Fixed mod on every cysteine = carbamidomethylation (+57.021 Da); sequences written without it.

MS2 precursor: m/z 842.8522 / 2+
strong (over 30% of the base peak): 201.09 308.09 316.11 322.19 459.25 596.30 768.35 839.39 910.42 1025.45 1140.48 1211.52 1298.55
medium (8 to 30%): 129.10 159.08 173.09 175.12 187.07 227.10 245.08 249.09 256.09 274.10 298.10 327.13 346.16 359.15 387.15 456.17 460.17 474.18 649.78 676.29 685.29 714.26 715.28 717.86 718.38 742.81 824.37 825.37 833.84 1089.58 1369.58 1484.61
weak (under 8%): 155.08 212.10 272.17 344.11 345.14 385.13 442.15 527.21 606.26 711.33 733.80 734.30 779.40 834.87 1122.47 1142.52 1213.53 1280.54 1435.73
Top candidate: AEDASADDAAGDHHFR 99%
Mods: none; Formula: C68H97N23O28; Mass error: +1.5 ppm; Bond coverage: 14 of 15; Organism: Danio rerio; Stretches of unproven order: A1-E2
Fragment annotation:
- 159.08: int. AS
- 173.09: a(2)
- 175.12: y(1)
- 187.07: int. DA
- 201.09: b(2)
- 245.08: int. ED
- 256.09: int. DAS-H2O
- 274.10: int. DAS
- 298.10: b(3)-H2O
- 316.11: b(3)
- 322.19: y(2)
- 345.14: int. DASA
- 359.15: a(4)
- 387.15: b(4)
- 456.17: b(5)-H2O
- 459.25: y(3)
- 474.18: b(5)
- 527.21: b(6)-H2O
- 596.30: y(4)
- 606.26: y(11)++
- 649.78: y(12)++
- 676.29: y(13)-H2O++
- 685.29: y(13)++
- 711.33: y(5)
- 733.80: y(14)-H2O++
- 734.30: y(14)-NH3++
- 742.81: y(14)++
- 768.35: y(6)
- 833.84: precursor-H2O++
- 839.39: y(7)
- 910.42: y(8)
- 1025.45: y(9)
- 1122.47: y(10)-H2O
- 1140.48: y(10)
- 1211.52: y(11)
- 1280.54: y(12)-H2O
- 1298.55: y(12)
- 1369.58: y(13)
- 1484.61: y(14)

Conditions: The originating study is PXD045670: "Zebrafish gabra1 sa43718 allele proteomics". Organism of origin: Danio rerio. Sample details: material: whole brain homogenate. The peptides result from digestion with trypsin. The mass spectrometer used for acquisition was Q Exactive.